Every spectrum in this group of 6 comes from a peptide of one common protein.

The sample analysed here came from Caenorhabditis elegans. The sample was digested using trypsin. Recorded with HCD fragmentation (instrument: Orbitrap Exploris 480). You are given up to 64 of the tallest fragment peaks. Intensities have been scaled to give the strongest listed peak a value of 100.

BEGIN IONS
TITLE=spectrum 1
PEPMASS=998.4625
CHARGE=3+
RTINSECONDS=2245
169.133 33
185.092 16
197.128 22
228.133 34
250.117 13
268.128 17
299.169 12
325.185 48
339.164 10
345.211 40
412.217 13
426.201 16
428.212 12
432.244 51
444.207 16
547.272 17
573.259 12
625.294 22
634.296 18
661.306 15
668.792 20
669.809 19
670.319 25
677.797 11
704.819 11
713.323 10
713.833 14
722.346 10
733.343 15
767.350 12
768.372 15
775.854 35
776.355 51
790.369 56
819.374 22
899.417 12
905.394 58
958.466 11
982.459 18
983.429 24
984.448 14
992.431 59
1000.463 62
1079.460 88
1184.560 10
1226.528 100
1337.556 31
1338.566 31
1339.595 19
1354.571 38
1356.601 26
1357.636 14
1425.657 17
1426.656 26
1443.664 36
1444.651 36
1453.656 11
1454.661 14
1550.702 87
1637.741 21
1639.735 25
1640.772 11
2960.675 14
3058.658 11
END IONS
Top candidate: LNAEKNDNTPSTASPVQFSSDGWDSPTK
Conf.: very strong
Peaks accounted for:
  345.211 y3
  432.244 y4
  547.272 y5
  733.343 y6
  790.369 y7
  905.394 y8
  992.431 y9
  1079.460 y10
  1226.528 y11
  1354.571 y12
  677.797 y12^2
  1453.656 y13
  1550.702 y14
  775.854 y14^2
  1637.741 y15
  819.374 y15^2
  228.133 b2
  299.169 b3
  428.212 b4
  899.417 b8
  1000.463 b9
  1184.560 b11
  1443.664 b14
  1337.556 y12-17
  668.792 y12-18^2
  767.350 y14-17^2
  982.459 b9-18
  983.429 b9-17
  634.296 b12-18^2
  1339.595 b13-17
  669.809 b13-18^2
  1425.657 b14-18
  713.323 b14-18^2
  169.133 int(PV-28)
  185.092 int(PS)
  197.128 int(PV)
  325.185 int(PVQ)
  412.217 int(SPVQ)
  444.207 int(PSTAS)
  776.355 y14^2 M+1
  1338.566 y12-17 M+1
  1426.656 b14-18 M+1
  1454.661 y13 M+1

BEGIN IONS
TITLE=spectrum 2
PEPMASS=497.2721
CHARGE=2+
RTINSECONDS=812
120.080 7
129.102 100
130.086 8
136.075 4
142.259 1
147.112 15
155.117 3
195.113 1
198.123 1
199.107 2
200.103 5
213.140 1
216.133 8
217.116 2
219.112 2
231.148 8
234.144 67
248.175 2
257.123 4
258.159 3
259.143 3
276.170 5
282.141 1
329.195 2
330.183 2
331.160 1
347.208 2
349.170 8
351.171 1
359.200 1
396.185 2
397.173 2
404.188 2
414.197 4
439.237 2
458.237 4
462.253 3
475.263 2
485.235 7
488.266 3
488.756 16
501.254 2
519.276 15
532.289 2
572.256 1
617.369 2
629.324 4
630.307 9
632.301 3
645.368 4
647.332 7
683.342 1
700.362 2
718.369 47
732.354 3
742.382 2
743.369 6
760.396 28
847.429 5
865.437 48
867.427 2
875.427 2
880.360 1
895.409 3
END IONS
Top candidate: KFAQGLDSK
Conf.: very strong
Peaks accounted for:
  147.112 y1
  234.144 y2
  349.170 y3
  462.253 y4
  519.276 y5
  647.332 y6
  718.369 y7
  865.437 y8
  276.170 b2
  347.208 b3
  475.263 b4
  532.289 b5
  645.368 b6
  760.396 b7
  847.429 b8
  129.102 y1-18
  130.086 y1-17
  216.133 y2-18
  217.116 y2-17
  331.160 y3-18
  629.324 y6-18
  630.307 y6-17
  700.362 y7-18
  258.159 b2-18
  259.143 b2-17
  329.195 b3-18
  330.183 b3-17
  458.237 b4-17
  742.382 b7-18
  743.369 b7-17
  248.175 a2
  488.266 prec-18^2
  488.756 prec-17^2
  200.103 int(AQ)
  219.112 int(FA)
  257.123 int(AQG)
  404.188 int(FAQG)
  414.197 int(QGLD)
  120.080 immonium F

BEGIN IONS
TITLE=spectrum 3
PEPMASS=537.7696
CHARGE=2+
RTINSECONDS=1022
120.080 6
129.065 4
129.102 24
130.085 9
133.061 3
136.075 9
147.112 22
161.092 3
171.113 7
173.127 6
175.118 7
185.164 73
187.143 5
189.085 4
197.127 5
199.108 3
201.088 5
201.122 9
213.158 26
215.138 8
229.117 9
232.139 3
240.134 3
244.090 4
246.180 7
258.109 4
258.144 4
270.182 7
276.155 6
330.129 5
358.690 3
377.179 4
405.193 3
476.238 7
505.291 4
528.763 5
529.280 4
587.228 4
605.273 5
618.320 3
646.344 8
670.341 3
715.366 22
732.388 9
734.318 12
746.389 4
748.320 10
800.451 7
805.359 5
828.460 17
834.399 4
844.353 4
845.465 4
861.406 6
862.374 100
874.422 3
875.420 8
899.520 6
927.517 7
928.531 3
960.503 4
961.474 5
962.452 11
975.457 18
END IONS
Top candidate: VLGAEEAEEK
Conf.: very strong
Peaks accounted for:
  147.112 y1
  276.155 y2
  405.193 y3
  476.238 y4
  605.273 y5
  734.318 y6
  805.359 y7
  862.374 y8
  975.457 y9
  213.158 b2
  270.182 b3
  670.341 b7
  129.102 y1-18
  130.085 y1-17
  258.144 y2-18
  844.353 y8-18
  185.164 a2
  528.763 prec-18^2
  129.065 int(GA)
  171.113 int(LG)
  201.088 int(AE)
  258.109 int(GAE)
  330.129 int(AEE)

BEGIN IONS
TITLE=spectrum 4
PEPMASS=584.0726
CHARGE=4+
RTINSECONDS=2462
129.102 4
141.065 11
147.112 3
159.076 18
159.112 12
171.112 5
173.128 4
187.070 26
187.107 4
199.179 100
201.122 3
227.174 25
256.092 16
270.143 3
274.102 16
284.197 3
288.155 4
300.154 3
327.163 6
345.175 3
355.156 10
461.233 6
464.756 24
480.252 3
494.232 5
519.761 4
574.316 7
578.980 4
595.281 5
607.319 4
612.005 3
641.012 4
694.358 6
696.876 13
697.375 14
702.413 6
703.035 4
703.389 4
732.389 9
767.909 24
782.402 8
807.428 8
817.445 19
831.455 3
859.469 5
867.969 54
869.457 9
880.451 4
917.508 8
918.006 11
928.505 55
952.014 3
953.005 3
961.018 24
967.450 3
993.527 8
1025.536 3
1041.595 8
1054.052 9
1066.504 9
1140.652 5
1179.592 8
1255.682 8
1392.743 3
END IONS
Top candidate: IIGESVTVAAHDVIPEKLNAEK
Conf.: very strong
Peaks accounted for:
  147.112 y1
  461.233 y4
  574.316 y5
  702.413 y6
  831.455 y7
  928.505 y8
  464.756 y8^2
  1041.595 y9
  1140.652 y10
  1255.682 y11
  1392.743 y12
  696.876 y12^2
  732.389 y13^2
  767.909 y14^2
  817.445 y15^2
  867.969 y16^2
  578.980 y16^3
  917.508 y17^2
  612.005 y17^3
  961.018 y18^2
  641.012 y18^3
  1025.536 y19^2
  1054.052 y20^2
  703.035 y20^3
  227.174 b2
  284.197 b3
  703.389 b14^2
  129.102 y1-18
  952.014 y18-18^2
  807.428 b16-18^2
  199.179 a2
  159.076 int(GE-28)
  159.112 int(SV-28)
  171.112 int(IG)
  173.128 int(VT-28)
  187.070 int(GE)
  187.107 int(SV)
  201.122 int(VT)
  256.092 int(GES-18)
  270.143 int(SVT-18)
  274.102 int(GES)
  288.155 int(SVT)
  300.154 int(IGE)
  697.375 y12^2 M+1
  918.006 y17^2 M+1

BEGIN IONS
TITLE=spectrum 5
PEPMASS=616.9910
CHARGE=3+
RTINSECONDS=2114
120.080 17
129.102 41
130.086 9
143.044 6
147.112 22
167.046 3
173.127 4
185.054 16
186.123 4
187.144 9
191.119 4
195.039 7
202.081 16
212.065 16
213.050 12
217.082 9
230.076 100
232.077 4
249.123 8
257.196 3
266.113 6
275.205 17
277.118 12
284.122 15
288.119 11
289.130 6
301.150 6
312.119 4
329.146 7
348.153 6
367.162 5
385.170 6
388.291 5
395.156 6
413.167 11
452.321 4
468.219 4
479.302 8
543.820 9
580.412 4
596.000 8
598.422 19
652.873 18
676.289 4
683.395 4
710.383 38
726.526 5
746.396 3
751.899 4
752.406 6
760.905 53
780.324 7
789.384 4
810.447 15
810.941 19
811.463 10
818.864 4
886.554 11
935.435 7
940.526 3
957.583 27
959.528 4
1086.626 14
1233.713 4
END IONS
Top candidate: DNVTDAFEAC(+57.02)KPLLKK
Conf.: very strong
Peaks accounted for:
  147.112 y1
  275.205 y2
  388.291 y3
  598.422 y5
  726.526 y6
  886.554 y7
  957.583 y8
  479.302 y8^2
  1086.626 y9
  543.820 y9^2
  1233.713 y10
  652.873 y11^2
  710.383 y12^2
  760.905 y13^2
  810.447 y14^2
  230.076 b2
  329.146 b3
  129.102 y1-18
  130.086 y1-17
  257.196 y2-18
  751.899 y13-18^2
  752.406 y13-17^2
  212.065 b2-18
  213.050 b2-17
  312.119 b3-17
  413.167 b4-17
  202.081 a2
  301.150 a3
  217.082 int(TD)
  249.123 int(FE-28)
  277.118 int(FE)
  288.119 int(TDA)
  289.130 int(C(+57.02)K)
  348.153 int(AFE)
  452.321 int(KPLL)
  120.080 immonium F

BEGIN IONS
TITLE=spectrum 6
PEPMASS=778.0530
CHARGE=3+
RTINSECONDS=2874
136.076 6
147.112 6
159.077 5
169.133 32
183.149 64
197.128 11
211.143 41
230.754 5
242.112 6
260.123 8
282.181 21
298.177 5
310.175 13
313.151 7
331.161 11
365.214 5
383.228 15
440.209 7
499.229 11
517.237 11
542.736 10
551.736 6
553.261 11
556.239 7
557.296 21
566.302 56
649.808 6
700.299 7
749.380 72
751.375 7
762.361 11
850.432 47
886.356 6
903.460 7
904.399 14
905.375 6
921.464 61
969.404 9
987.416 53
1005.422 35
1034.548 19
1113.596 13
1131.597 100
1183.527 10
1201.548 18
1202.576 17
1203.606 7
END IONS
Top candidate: TGTAWGSGDATPVPLATPVNEYK
Conf.: very strong
Peaks accounted for:
  147.112 y1
  310.175 y2
  553.261 y4
  749.380 y6
  850.432 y7
  921.464 y8
  1034.548 y9
  1131.597 y10
  566.302 y10^2
  159.077 b2
  260.123 b3
  331.161 b4
  517.237 b5
  1005.422 b11
  1201.548 b13
  903.460 y8-18
  1113.596 y10-18
  557.296 y10-18^2
  242.112 b3-18
  313.151 b4-18
  499.229 b5-18
  700.299 b8-18
  886.356 b10-18
  987.416 b11-18
  1183.527 b13-18
  169.133 int(PV-28)
  183.149 int(PL-28)
  197.128 int(PV)
  211.143 int(PL)
  282.181 int(PLA)
  298.177 int(TPV)
  383.228 int(PLAT)
  440.209 int(PVNE)
  136.076 immonium Y

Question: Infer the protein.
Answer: Guanyl-specific ribonuclease pgl-3 (pgl-3, G5EBV6).

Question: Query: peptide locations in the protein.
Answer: VLGAEEAEEK (142-151), DNVTDAFEACKPLLKK (191-206), KFAQGLDSK (427-435), IIGESVTVAAHDVIPEKLNAEK (504-525), LNAEKNDNTPSTASPVQFSSDGWDSPTK (521-548), TGTAWGSGDATPVPLATPVNEYK (580-602).

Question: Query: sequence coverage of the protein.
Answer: 15% (103 of 693 residues).